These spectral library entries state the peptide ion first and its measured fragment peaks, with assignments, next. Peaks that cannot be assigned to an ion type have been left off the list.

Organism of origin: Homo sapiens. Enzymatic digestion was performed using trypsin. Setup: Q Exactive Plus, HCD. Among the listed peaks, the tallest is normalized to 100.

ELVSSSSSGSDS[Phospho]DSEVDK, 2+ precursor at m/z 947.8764
102.056 4 a(1)
129.102 36 y(1)-H2O
147.113 10 y(1)
169.097 5 internal-VS-H2O
187.108 6 internal-VS
215.139 75 a(2)
225.123 18 b(2)-H2O
243.134 100 b(2)
262.140 29 y(2)
324.192 23 b(3)-H2O
342.201 13 b(3)
361.209 15 y(3)
411.223 19 b(4)-H2O
429.236 5 b(4)
490.250 5 y(4)
577.282 19 y(5)
692.315 4 y(6)
761.320 4 y(7)-H3PO4
859.304 4 y(7)
876.360 17 y(8)-H3PO4
963.396 10 y(9)-H3PO4
974.346 4 y(8)
1020.406 19 y(10)-H3PO4
1107.437 15 y(11)-H3PO4
1118.374 17 y(10)
1194.462 18 y(12)-H3PO4
1205.416 10 y(11)
1281.491 13 y(13)-H3PO4
1368.522 11 y(14)-H3PO4
1379.476 6 y(13)
1455.566 20 y(15)-H3PO4
1553.536 10 y(15)
ID confidence: high, 98%

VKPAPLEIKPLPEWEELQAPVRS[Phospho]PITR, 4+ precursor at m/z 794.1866
175.119 28 y(1)
211.144 50 b(2)-NH3
228.171 62 b(2)
266.150 11 internal-PAP
276.166 21 y(2)
340.186 87 internal-PLE
379.235 16 b(4)-NH3
411.224 9 internal-APLE
453.271 43 internal-PLEI
486.303 66 y(4)
503.267 11 y(8) 2+
508.277 36 internal-PAPLE
581.366 24 internal-PLEIK
621.360 28 internal-PAPLEI
659.357 10 y(11) 2+
663.324 23 y(16) 3+
788.394 15 y(13) 2+
832.448 16 y(14)-H3PO4 2+
856.776 10 y(21) 3+
881.435 20 y(14) 2+
926.827 57 y(23) 3+
945.496 40 y(16)-H3PO4 2+
959.585 9 b(9)-NH3
982.859 50 y(25) 3+
994.484 32 y(16) 2+
1050.566 100 y(18)-H3PO4 2+
1099.554 65 y(18) 2+
1114.613 22 y(19)-H3PO4 2+
1163.602 11 y(19) 2+
1171.154 14 y(20)-H3PO4 2+
1235.685 9 y(21)-H3PO4 2+
ID confidence: high, 99%

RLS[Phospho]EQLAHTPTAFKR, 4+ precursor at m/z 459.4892
101.071 25 imm Q
102.055 9 imm E
110.072 100 imm H
112.087 24 imm R-NH3
120.081 82 imm F
157.108 9 y(1)-H2O
175.119 81 y(1)
209.104 38 internal-AH
225.644 18 y(3) 2+
239.115 41 internal-HT
270.192 99 b(2)
303.213 40 y(2)
310.150 27 internal-AHT
319.847 32 y(8) 3+
322.187 14 internal-LAH
339.214 49 b(3)-H3PO4
360.211 24 y(6) 2+
410.736 9 y(7) 2+
434.995 37 precursor-H3PO4 4+
435.245 30 precursor-H3PO4 4+ M+1
450.287 44 y(3)
468.258 52 b(4)-H3PO4
470.263 59 y(8)-H2O 2+
479.259 14 y(8) 2+
505.780 25 y(9)-H2O 2+
509.777 28 b(9)-H3PO4 2+
521.322 45 y(4)
596.314 62 b(5)-H3PO4
622.363 17 y(5)
694.292 17 b(5)
719.418 88 y(6)
780.433 20 b(7)-H3PO4
820.466 32 y(7)
ID confidence: high, 99%

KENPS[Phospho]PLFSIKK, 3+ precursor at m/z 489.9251
120.081 91 imm F
129.102 100 y(1)-H2O
130.086 21 y(1)-NH3
147.113 36 y(1)
240.134 12 b(2)-H2O
258.145 26 b(2)
275.207 19 y(2)
311.700 12 y(5) 2+
318.161 20 b(6)-H3PO4 2+
355.160 8 b(3)-NH3
388.292 7 y(3)
416.768 6 y(7) 2+
475.323 32 y(4)
538.260 10 b(5)-H3PO4
622.391 39 y(5)
635.314 6 b(6)-H3PO4
735.474 8 y(6)
748.395 10 b(7)-H3PO4
ID confidence: high, 99%

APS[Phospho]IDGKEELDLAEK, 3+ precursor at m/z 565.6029
102.055 25 imm E
129.102 100 y(1)-H2O
130.087 25 y(1)-NH3
141.102 9 a(2)
147.113 27 y(1)
169.096 17 b(2)
258.144 14 y(2)-H2O
276.154 5 y(2)
347.192 6 y(3)
460.278 6 y(4)
541.916 4 y(14) 3+
575.304 4 y(5)
623.809 5 y(11) 2+
688.382 4 y(6)
714.857 3 y(13)-H3PO4 2+
946.462 13 y(8)
ID confidence: high, 99%

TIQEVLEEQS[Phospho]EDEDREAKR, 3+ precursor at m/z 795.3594
101.071 19 imm Q
102.055 2 imm E
175.119 20 y(1)
187.144 100 a(2)
215.139 19 b(2)
230.113 4 internal-QE-CO
240.098 5 internal-QE-H2O
242.150 3 internal-IQ
243.133 3 internal-LE
258.108 18 internal-QE
330.200 3 y(5) 2+
339.167 2 internal-QEV-H2O
343.198 10 b(3)
357.177 7 internal-QEV
374.251 4 y(3)
387.715 2 y(6) 2+
452.236 5 y(7) 2+
454.233 2 b(4)-H2O
472.241 9 b(4)
509.750 3 y(8) 2+
553.297 3 b(5)-H2O
574.269 4 y(9) 2+
608.782 4 y(10)-H3PO4 2+
659.396 5 y(5)
672.810 7 y(11)-H3PO4 2+
737.331 16 y(12)-H3PO4 2+
777.310 3 y(12)-H2O 2+
801.853 24 y(13)-H3PO4 2+
841.833 3 y(13)-H2O 2+
850.847 2 y(13) 2+
858.395 40 y(14)-H3PO4 2+
903.469 3 y(7)
907.386 7 y(14) 2+
907.926 26 y(15)-H3PO4 2+
956.915 3 y(15) 2+
972.449 26 y(16)-H3PO4 2+
1018.483 3 y(8)
1021.446 3 y(16) 2+
1036.481 23 y(17)-H3PO4 2+
1076.956 5 y(17)-NH3 2+
ID confidence: high, 99%